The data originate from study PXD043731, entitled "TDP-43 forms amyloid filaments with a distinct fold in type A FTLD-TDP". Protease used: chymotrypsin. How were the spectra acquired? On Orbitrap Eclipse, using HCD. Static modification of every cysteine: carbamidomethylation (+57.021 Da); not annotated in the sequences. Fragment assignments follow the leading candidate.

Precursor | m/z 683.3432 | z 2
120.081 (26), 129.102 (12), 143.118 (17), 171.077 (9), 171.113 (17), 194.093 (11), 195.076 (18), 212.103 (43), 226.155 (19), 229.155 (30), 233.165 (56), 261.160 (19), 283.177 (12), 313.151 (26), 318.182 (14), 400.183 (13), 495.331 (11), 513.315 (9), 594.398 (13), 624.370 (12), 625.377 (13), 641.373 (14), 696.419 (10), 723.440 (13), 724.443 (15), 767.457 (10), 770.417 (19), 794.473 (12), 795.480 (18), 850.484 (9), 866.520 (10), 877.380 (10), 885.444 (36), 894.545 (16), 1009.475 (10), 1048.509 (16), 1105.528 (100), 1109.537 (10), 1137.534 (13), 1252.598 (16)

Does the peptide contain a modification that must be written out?
Modifications to report: none.

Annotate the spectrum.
[(229.155, "y2+ +PL"), (513.315, "y4+ +RQ"), (641.373, "y5+ +Q"), (770.417, "y6+ +E"), (885.444, "y7+ +D"), (1048.509, "y8+ +Y"), (1105.528, "y9+ +G"), (1252.598, "y10+ +F"), (261.160, "b2+ +LF"), (318.182, "b3+ +G"), (1009.475, "b8+"), (1137.534, "b9+ +Q"), (233.165, "a2+"), (1109.537, "a9+"), (120.081, "immonium F")]

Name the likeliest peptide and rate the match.
LFGYDEQRQPL
Assignment confidence: 99%

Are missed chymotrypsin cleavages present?
3, C-terminal to L1, F2 and Y4.

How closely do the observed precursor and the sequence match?
Theoretical m/z = 683.3435, thus error = -0.5 ppm.

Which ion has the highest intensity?
m/z 1105.528 is due to y9+, that is, the last 9 residues (GYDEQRQPL), charge 1+.

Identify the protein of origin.
Ubiquitin-like-conjugating enzyme ATG3 (ATG3, Q9NT62), residues 217 to 227.